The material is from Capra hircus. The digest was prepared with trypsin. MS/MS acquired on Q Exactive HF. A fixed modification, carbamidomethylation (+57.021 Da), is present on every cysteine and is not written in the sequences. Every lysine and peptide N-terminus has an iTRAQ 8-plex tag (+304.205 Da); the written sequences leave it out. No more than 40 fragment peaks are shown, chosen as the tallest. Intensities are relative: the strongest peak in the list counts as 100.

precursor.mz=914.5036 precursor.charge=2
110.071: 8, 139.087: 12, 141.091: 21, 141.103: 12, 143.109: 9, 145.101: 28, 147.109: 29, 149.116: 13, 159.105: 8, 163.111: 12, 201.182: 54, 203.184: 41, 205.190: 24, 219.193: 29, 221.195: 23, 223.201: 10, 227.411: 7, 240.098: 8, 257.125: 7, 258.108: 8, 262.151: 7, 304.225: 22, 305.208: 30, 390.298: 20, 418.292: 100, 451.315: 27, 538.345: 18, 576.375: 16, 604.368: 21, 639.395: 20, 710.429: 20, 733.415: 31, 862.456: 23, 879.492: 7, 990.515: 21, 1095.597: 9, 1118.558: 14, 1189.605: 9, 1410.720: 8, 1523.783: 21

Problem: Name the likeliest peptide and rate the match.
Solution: LWEEQQATSK
Confidence: 99%

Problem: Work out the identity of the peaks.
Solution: 240.098 -> int EQ-H2O | 258.108 -> int EQ | 305.208 -> intact tag | 390.298 -> a1 | 418.292 -> b1 | 451.315 -> y1 | 538.345 -> y2 | 576.375 -> a2 | 604.368 -> b2 | 639.395 -> y3 | 710.429 -> y4 | 733.415 -> b3 | 862.456 -> b4 | 990.515 -> b5 | 1095.597 -> y7 | 1118.558 -> b6 | 1189.605 -> b7 | 1410.720 -> y9

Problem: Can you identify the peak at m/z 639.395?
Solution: m/z 639.395 corresponds to y3, i.e. the last 3 residues (TSK), charge 1+.